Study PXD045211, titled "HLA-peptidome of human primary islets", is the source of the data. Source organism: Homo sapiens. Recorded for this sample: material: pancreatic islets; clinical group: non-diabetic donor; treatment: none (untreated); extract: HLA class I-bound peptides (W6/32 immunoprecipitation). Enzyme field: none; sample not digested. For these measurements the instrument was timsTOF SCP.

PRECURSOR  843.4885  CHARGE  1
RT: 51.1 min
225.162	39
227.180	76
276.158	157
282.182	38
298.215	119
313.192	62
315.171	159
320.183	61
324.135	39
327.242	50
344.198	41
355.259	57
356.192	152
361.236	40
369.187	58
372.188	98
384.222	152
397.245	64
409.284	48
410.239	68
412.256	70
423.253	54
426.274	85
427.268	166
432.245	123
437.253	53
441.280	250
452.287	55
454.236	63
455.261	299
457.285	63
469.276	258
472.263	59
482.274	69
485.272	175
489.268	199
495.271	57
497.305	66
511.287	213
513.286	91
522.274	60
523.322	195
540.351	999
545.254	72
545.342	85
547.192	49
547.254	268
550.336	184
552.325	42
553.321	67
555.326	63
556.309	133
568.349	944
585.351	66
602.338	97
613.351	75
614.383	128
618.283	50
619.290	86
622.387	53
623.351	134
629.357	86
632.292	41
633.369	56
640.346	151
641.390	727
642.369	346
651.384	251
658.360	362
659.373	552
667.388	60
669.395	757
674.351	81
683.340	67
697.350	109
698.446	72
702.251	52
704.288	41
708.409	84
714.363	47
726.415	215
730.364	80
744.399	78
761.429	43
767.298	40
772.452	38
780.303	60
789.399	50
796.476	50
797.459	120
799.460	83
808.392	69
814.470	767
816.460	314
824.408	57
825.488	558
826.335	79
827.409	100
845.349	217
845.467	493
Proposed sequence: ALGLGGVTGV (confidence 0.99)
Mods: none
Formula: C37H66N10O12
Error: -5.9 ppm
Explained intensity: 43%
Bonds covered: 8 of 9
From protein: BAI1-associated protein 3 (BAIAP3, O94812)
Protein's organism: Homo sapiens
Neutral mass: 842.481 Da
Residues the ladder does not order: G3-L4
Peak assignments: [(276.158, "y3"), (315.171, "GGVT internal"), (412.256, "b5"), (432.245, "y5"), (441.280, "a6"), (469.276, "b6"), (489.268, "y6"), (540.351, "a7"), (550.336, "b7-H2O"), (568.349, "b7"), (641.390, "a8"), (651.384, "b8-H2O"), (659.373, "y8"), (669.395, "b8"), (708.409, "b9-H2O"), (726.415, "b9"), (772.452, "y9"), (825.488, "p-H2O")]